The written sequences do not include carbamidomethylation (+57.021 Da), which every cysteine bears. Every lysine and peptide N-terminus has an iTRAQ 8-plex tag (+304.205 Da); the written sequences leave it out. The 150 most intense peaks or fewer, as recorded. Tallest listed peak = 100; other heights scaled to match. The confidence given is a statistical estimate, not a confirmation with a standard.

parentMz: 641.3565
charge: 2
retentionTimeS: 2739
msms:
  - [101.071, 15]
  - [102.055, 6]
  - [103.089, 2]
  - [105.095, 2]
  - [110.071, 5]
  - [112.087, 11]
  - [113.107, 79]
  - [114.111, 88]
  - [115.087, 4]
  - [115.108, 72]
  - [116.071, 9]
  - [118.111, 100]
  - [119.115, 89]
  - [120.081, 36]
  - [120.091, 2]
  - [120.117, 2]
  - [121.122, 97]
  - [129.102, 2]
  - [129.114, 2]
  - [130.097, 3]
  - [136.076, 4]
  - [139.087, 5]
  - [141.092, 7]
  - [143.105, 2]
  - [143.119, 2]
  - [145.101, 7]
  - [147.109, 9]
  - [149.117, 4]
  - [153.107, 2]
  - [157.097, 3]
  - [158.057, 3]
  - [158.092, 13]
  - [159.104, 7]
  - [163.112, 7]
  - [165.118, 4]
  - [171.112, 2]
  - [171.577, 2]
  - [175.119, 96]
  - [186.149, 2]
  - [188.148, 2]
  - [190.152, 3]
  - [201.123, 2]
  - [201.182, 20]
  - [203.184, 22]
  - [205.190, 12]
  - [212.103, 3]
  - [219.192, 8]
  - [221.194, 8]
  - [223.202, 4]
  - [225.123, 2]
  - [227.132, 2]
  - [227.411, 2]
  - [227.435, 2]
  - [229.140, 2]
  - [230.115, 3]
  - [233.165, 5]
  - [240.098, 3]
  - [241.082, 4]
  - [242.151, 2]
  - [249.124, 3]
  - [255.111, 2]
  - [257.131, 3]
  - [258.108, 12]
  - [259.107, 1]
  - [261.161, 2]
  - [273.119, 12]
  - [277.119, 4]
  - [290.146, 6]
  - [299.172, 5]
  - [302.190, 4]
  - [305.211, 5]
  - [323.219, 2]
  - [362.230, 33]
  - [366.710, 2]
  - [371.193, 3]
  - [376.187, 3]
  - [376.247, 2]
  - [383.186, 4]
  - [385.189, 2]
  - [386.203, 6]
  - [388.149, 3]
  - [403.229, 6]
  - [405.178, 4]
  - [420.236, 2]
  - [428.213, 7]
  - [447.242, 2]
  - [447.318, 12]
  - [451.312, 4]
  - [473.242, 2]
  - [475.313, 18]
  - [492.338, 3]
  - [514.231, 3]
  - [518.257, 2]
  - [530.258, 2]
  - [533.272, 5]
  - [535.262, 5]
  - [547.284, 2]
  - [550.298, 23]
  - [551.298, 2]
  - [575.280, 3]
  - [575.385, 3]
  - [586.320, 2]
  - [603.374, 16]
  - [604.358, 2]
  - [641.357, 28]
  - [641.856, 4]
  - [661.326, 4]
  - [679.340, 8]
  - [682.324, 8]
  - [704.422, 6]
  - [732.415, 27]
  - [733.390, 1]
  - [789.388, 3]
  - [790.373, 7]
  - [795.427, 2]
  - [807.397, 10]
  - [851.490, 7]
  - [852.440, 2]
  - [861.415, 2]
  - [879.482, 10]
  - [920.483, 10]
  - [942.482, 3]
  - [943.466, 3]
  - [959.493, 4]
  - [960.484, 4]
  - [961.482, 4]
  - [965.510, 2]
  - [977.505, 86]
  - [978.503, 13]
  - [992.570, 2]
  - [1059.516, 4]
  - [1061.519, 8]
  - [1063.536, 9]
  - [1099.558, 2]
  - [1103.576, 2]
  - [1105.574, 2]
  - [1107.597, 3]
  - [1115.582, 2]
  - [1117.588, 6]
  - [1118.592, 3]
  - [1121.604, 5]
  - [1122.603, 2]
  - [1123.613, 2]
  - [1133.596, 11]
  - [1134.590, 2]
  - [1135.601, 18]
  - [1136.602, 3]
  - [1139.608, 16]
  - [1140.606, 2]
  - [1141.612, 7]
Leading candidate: GLQEFLDR
Posterior probability: 99%
Modifications: only the fixed ones
Calculated monoisotopic mass: 1280.7032 Da
Precursor mass error: -3.7 ppm
Share of listed intensity explained: 62%
Backbone bonds with an ion: 7 of 7
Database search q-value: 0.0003
Observed mass: 1280.698 Da
Order not shown by the fragments: none
Marked peaks: 101.071 imm. Q; 102.055 imm. E; 112.087 imm. R-NH3; 113.107 reporter ion; 114.111 reporter ion; 115.108 reporter ion; 118.111 reporter ion; 119.115 reporter ion; 120.117 reporter ion; 121.122 reporter ion; 129.114 imm. R; 158.092 y1-NH3; 175.119 y1; 273.119 y2-NH3; 290.146 y2; 305.211 whole tag; 362.230 b1; 371.193 int LQE; 376.187 int FLD; 386.203 y3-NH3; 403.229 y3; 405.178 int QEF; 447.318 a2; 475.313 b2; 518.257 int LQEF; 533.272 y4-NH3; 550.298 y4; 551.298 y4 isotope; 575.385 a3; 603.374 b3; 641.357 precursor++; 641.856 precursor++ isotope; 661.326 y5-H2O; 679.340 y5; 704.422 a4; 732.415 b4; 789.388 y6-H2O; 790.373 y6-NH3; 807.397 y6; 851.490 a5; 879.482 b5; 920.483 y7; 992.570 b6; 1107.597 b7

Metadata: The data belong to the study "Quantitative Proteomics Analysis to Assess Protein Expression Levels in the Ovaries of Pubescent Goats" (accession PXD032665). Species of origin: Capra hircus. Protein cleavage by trypsin. The instrument in this experiment was Q Exactive HF.